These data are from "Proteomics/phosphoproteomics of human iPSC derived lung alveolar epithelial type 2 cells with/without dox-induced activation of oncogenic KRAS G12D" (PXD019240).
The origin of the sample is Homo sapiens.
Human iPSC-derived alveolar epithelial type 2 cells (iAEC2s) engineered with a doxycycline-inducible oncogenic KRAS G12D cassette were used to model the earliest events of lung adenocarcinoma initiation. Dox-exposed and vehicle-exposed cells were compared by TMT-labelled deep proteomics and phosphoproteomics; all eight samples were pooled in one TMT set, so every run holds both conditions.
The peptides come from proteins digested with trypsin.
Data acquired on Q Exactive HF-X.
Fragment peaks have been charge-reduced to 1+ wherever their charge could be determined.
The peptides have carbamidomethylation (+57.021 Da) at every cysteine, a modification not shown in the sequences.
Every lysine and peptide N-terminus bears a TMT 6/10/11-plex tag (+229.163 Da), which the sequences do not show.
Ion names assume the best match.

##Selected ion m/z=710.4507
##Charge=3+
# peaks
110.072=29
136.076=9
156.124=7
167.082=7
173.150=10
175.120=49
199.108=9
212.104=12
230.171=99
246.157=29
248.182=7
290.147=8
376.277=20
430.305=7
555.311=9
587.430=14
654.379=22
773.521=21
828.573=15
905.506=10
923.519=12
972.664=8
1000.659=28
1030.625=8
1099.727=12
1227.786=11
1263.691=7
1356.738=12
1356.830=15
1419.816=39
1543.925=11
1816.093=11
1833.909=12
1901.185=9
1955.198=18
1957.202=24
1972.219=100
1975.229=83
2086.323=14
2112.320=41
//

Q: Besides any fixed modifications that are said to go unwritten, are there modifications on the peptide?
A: No.

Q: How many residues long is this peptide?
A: Its length is 12 residues.

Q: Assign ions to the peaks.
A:
* 175.120 = y1+
* 773.521 = y4+
* 1030.625 = y6+
* 587.430 = b1+
* 828.573 = b3+
* 1000.659 = b5+
* 1099.727 = b6+
* 1227.786 = b7+
* 1356.830 = b8+
* 972.664 = a5+
* 230.171 = cleaved tag

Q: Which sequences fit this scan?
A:
* KLQATVQELQKR, probability 0.99

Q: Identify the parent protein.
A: Coronin-1A (CORO1A, P31146), residues 439 to 450.

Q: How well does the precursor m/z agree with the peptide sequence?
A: By calculation the m/z is 710.4506, which means an error of +0.1 ppm.

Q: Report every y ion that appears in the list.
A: y1, y4 and y6.

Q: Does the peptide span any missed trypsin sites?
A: The peptide has 2, after K1 and K11.